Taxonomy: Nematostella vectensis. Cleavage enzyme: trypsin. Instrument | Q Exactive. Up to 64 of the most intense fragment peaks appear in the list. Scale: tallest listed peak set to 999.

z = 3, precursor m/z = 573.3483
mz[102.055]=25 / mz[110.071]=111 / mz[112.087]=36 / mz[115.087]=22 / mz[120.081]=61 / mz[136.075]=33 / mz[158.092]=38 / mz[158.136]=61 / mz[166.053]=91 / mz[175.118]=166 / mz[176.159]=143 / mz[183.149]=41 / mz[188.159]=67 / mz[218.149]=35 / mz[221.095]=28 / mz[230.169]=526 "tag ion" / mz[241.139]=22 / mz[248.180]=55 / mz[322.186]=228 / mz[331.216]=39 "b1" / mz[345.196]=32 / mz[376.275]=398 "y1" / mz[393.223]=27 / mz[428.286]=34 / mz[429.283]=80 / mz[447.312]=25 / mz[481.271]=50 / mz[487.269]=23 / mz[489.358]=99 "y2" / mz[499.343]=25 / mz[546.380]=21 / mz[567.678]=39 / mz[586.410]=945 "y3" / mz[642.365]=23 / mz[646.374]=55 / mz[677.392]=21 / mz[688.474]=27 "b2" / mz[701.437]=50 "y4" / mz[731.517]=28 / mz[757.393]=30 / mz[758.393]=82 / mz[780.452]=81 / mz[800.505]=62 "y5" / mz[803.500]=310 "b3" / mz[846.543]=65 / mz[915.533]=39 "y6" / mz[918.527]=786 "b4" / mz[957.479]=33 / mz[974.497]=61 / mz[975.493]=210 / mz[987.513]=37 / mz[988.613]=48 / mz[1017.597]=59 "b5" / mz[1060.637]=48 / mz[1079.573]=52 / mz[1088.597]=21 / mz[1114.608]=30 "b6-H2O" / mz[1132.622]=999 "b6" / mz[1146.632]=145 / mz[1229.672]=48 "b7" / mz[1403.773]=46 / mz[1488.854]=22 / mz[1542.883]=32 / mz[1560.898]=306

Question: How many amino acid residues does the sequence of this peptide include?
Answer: Peptide length = 9 residues.

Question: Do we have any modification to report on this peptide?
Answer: Yes, list a TMT 6/10/11-plex tag on the N-terminus, a TMT 6/10/11-plex tag on K2 and a TMT 6/10/11-plex tag on K9.

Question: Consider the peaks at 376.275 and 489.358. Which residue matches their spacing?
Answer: They sit 113.083 apart, and that matches leucine or isoleucine (L/I) (residue mass 113.084).

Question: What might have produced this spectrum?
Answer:
1. (+229.16)-TK(+229.16)DDVDPIK(+229.16) [confident, 99%]

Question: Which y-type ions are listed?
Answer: y1, y2, y3, y4, y5 and y6.

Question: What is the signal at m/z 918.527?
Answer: At m/z 918.527: b4, corresponding to the first 4 residues (TKDD), charge 1+.

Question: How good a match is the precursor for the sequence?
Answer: A theoretical m/z of 573.3483 puts the error at 0.0 ppm.